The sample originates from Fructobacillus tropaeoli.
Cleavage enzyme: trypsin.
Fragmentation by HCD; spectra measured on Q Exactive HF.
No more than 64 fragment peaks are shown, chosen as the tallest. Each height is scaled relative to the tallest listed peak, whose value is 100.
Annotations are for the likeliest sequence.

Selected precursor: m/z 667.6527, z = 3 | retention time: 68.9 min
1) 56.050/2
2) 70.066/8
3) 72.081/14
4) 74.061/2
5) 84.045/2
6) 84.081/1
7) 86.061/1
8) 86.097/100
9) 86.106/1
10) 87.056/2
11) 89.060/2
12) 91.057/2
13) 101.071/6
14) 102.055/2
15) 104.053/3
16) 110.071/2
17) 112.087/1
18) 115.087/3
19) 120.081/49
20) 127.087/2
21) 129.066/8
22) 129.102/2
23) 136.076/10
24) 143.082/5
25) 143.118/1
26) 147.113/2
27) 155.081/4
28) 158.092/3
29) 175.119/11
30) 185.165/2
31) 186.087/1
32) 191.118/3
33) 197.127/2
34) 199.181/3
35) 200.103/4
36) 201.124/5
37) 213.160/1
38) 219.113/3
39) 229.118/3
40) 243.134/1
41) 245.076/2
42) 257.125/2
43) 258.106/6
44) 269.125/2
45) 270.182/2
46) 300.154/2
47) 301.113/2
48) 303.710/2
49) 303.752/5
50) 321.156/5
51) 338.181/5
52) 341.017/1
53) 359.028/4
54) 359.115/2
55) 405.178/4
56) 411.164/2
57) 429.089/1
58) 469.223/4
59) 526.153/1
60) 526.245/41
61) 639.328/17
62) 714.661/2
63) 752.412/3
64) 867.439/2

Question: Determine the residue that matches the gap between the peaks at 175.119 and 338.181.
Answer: The observed gap, 163.062, agrees with the residue mass of tyrosine (Y), 163.063.

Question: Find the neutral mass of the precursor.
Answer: The neutral mass is 1999.936 Da, from (m/z − 1.00728) × 3.

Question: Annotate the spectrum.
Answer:
ion	m/z
y1	175.119
y2	338.181
y3	469.223
y4	526.245
y5	639.328
y6	752.412
y7	867.439
b2	129.066
b3	200.103
b4	257.125
y1-17	158.092
y2-17	321.156
b6-18	411.164
a2	101.071
internal AA-28	115.087
internal AA	143.082
internal AGG	186.087
internal FA-28	191.118
internal SL	201.124
internal FA	219.113
internal DL	229.118
internal DE	245.076
internal AAD	258.106
internal ADL	300.154
internal AGGD	301.113
internal FAAD	405.178
imm. E-18	84.045
imm. L/I	86.097
imm. E	102.055
imm. M	104.053
imm. R-17	112.087
imm. F	120.081
imm. Y	136.076

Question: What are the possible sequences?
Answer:
1. GAAGGDESSLFAADLLGMYR [99%]

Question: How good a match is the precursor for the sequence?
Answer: Against the calculated m/z of 667.6509, the error is +2.7 ppm.